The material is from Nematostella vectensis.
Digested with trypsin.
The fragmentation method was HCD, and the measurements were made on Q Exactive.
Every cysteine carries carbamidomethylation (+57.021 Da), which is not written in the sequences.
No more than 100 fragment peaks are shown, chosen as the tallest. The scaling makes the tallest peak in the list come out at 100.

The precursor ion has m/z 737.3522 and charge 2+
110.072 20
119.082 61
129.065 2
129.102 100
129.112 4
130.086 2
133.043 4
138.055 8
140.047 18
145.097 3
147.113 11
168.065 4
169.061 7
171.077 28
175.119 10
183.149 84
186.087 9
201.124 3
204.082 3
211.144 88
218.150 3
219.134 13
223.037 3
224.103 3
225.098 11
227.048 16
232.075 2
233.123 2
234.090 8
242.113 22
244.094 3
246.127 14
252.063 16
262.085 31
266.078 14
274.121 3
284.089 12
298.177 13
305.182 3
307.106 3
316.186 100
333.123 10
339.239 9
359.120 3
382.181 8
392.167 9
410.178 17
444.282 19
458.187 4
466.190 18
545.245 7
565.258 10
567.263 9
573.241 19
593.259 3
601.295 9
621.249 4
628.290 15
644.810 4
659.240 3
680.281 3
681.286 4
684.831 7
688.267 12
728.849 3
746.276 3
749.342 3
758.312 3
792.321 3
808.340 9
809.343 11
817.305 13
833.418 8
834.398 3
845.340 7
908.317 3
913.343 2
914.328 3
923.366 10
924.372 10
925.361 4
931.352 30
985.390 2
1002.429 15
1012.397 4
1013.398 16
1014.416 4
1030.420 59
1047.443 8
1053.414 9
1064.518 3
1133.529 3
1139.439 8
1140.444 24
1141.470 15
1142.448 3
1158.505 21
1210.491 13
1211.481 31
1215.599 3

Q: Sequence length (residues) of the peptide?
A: It has 13 residues.

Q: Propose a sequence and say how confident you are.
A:
* GQSHYDENVKPLS (confidence 99%)

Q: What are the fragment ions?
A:
316.186 y3
1030.420 b9
931.352 b8
1158.505 b10
110.072 imm(H)
444.282 y4
573.241 b5
410.178 b4
1013.398 b9-17
1002.429 a9
628.290 b11^2
817.305 b7
219.134 y2
298.177 y3-18
688.267 b6
339.239 int KPL
601.295 y10^2
186.087 b2
392.167 b4-18
382.181 a4
545.245 a5
684.831 b12^2
169.061 b2-17
644.810 y11^2
458.187 int DENV
359.120 int DEN
201.124 y2-18
914.328 b8-17
1064.518 y9
913.343 b8-18

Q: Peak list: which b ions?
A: b2, b4, b5, b6, b7, b8, b9, b10, b11 and b12.